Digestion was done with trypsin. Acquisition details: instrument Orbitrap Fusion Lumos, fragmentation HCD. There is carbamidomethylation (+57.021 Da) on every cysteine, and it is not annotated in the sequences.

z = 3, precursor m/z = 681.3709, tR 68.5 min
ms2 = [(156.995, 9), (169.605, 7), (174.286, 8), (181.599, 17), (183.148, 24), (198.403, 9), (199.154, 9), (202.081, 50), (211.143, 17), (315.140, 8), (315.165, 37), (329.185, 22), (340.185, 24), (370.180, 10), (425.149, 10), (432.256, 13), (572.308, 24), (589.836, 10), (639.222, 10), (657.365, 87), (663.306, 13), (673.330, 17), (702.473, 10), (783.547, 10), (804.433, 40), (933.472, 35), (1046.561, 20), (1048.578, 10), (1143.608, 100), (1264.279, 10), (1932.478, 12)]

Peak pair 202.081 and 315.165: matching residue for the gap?
The residue mass of leucine or isoleucine (L/I) is 113.084, which matches the gap of 113.084.

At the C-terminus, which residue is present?
R (arginine).

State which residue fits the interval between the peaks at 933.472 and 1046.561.
The gap comes to 113.089. The residue that fits is leucine or isoleucine (L/I), residue mass 113.084.

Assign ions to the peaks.
y10 = 1143.608; y6 = 657.365; b2 = 202.081; y7 = 804.433; b3 = 315.165; y8 = 933.472; y10(2+) = 572.308; PLE internal = 340.185; LP-CO internal = 183.148; y6(2+) = 329.185; y9 = 1046.561; b7 = 673.330; LP internal = 211.143; y4 = 432.256

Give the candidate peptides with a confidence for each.
SNLIGMGILPLEFPQGVTR (firm)

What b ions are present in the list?
b2, b3 and b7.

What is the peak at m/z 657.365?
The signal at m/z 657.365 corresponds to y6, namely the last 6 residues (PQGVTR), charge 1+.